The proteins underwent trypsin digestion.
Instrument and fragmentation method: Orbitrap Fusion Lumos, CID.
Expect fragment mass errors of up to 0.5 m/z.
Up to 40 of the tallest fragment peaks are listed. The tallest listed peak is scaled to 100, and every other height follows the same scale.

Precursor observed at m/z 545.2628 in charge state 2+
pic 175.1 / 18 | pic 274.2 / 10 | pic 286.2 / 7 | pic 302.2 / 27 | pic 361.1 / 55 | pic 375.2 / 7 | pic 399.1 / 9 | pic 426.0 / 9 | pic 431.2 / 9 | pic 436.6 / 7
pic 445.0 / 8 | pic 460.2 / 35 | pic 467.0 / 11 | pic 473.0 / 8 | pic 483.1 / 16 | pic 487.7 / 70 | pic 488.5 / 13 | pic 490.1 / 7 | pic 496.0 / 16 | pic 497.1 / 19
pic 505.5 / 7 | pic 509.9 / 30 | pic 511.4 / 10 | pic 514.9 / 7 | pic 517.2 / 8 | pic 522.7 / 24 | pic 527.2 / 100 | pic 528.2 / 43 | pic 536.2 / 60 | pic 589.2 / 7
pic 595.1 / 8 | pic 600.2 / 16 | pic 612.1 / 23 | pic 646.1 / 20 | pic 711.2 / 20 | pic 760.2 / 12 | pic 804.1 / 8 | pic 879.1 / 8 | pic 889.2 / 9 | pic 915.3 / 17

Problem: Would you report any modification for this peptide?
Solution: No.

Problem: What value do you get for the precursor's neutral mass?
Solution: 1088.511 Da. Working: subtract the proton mass 1.00728 from the m/z, then multiply by 2.

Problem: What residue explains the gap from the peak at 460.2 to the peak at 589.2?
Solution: Gap: 129.0 | Match: glutamate (E) | Residue mass: 129.0

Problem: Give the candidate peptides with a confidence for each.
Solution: EAENGEVSVR
Estimated confidence: firm
Lower-ranked matches: nothing close

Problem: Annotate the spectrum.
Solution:
175.1 y1
274.2 y2
286.2 y5-H2O^2
302.2 a3
361.1 y3
426.0 b4-H2O
445.0 y8^2
460.2 y4
483.1 b5-H2O
536.2 prec-H2O^2
589.2 y5
612.1 b6-H2O
646.1 y6
711.2 b7-H2O
760.2 y7
889.2 y8
915.3 b9

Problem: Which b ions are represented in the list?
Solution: b9.

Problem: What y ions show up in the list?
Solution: y1, y2, y3, y4, y5, y6, y7 and y8.

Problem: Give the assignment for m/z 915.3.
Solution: For m/z 915.3, the assignment is b9: the first 9 residues (EAENGEVSV), charge 1+.